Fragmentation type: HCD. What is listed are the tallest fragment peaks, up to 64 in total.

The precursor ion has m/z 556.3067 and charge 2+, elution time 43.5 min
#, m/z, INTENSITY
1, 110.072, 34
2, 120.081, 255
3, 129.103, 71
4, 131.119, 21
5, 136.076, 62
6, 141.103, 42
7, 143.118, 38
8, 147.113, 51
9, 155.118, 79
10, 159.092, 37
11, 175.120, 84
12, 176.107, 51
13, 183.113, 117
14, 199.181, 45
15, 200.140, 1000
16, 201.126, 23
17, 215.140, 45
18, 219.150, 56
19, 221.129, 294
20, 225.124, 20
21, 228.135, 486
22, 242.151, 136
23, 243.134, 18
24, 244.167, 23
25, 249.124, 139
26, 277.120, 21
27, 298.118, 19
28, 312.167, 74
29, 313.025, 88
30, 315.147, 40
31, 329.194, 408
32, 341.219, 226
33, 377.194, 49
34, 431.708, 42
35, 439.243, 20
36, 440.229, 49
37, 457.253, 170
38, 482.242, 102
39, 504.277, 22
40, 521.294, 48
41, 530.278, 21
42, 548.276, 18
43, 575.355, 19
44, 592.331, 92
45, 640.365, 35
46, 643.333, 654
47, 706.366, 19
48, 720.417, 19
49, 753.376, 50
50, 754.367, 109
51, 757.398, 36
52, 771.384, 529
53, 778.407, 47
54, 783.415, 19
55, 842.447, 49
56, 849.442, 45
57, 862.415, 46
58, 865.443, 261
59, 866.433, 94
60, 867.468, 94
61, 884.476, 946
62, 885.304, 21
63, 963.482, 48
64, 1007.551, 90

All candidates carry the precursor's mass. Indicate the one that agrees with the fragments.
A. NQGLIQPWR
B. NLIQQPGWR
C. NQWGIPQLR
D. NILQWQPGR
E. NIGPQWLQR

Answer: D, NILQWQPGR.

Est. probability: 99%
Peaks accounted for:
| m/z | ion |
|---|---|
| 175.12 | y1 |
| 329.19 | y3 |
| 457.25 | y4 |
| 643.33 | y5 |
| 884.48 | y7 |
| 228.14 | b2 |
| 341.22 | b3 |
| 783.42 | b6 |
| 312.17 | y3-NH3 |
| 439.24 | y4-H2O |
| 440.23 | y4-NH3 |
| 754.37 | y6-NH3 |
| 200.14 | a2 |
| 242.15 | internal LQ |
| 315.15 | internal QW |
| 159.09 | immonium W |